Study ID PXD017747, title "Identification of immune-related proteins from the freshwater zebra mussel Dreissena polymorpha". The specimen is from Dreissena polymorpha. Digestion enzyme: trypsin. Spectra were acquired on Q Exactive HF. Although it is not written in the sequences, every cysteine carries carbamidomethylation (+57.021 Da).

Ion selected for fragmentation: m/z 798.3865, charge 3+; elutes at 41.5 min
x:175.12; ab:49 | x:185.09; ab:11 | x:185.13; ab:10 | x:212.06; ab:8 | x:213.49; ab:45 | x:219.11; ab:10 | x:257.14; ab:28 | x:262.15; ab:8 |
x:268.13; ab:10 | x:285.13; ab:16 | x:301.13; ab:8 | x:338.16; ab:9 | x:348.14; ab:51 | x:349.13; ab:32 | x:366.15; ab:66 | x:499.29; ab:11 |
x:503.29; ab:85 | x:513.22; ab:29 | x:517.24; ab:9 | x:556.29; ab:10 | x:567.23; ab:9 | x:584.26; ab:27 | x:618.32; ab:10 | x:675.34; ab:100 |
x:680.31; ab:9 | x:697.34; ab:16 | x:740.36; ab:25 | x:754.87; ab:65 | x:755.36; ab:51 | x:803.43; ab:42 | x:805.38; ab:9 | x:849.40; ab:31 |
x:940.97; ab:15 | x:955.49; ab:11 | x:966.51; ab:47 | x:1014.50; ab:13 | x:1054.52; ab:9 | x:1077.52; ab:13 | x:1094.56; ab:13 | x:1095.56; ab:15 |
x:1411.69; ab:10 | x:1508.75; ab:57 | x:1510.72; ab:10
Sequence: NNHFAISTPSTEQYKGDGIASR
Posterior probability: 99%
Precursor mass error: -1.3 ppm | Intensity explained: 78% | Bond coverage: 14 of 21 | Protein: 2-oxoisovalerate dehydrogenase subunit alpha (DPMN_093686, A0A9D4R254) | Observed mass: 2392.138 Da
Marked peaks: y1 at 175.12; internal PS at 185.09; internal AI at 185.13; b2-NH3 at 212.06; internal FA at 219.11; internal HF-CO at 257.14; y2 at 262.15; internal HF at 285.13; a3 at 338.16; b3-H2O at 348.14; b3-NH3 at 349.13; b3 at 366.15; y5 at 503.29; b4 at 513.22; b5-NH3 at 567.23; b5 at 584.26; y6 at 618.32; y7 at 675.34; b6-NH3 at 680.31; b6 at 697.34; y14 2+ at 754.87; y8 at 803.43; y18 2+ at 940.97; y9 at 966.51; y19 2+ at 1014.50; y10-NH3 at 1077.52; y10 at 1094.56; y10 isotope at 1095.56; y13 at 1411.69; y14 at 1508.75